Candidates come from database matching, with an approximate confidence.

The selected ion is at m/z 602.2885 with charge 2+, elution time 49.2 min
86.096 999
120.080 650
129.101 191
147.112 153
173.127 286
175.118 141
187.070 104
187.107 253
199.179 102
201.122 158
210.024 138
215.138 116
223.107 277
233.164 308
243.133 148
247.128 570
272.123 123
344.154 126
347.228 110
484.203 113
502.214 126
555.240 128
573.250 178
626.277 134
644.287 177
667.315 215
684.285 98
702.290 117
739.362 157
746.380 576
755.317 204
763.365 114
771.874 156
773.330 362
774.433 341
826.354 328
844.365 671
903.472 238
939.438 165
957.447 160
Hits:
1. AATEEAAEALID, 98%
Modified residues: none
Molecular formula: C50H82N12O22
Monoisotopic mass: 1202.5667 Da
Share of listed intensity explained: 46%
Bond coverage: 6 of 11
Precursor neutral mass: 1202.562 Da
Peptide ends: one end was not made by the enzyme
Residues the ladder does not order: A1-E5, I11-D12
Ion assignments: 247.128 is y2; 502.214 is b5; 573.250 is b6; 644.287 is b7; 773.330 is b8; 844.365 is b9; 957.447 is b10; 484.203 is b5-H2O; 555.240 is b6-H2O; 626.277 is b7-H2O; 755.317 is b8-H2O; 826.354 is b9-H2O; 939.438 is b10-H2O; 272.123 is internal EAA; 86.096 is immonium L/I

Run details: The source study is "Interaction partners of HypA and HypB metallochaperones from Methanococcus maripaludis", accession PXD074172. Origin (species): Methanococcus maripaludis. Conditions of this sample: material: Strep-Tactin affinity-purified protein complexes. Enzymatic digestion was performed using trypsin. The instrument in this experiment was Orbitrap Fusion Lumos.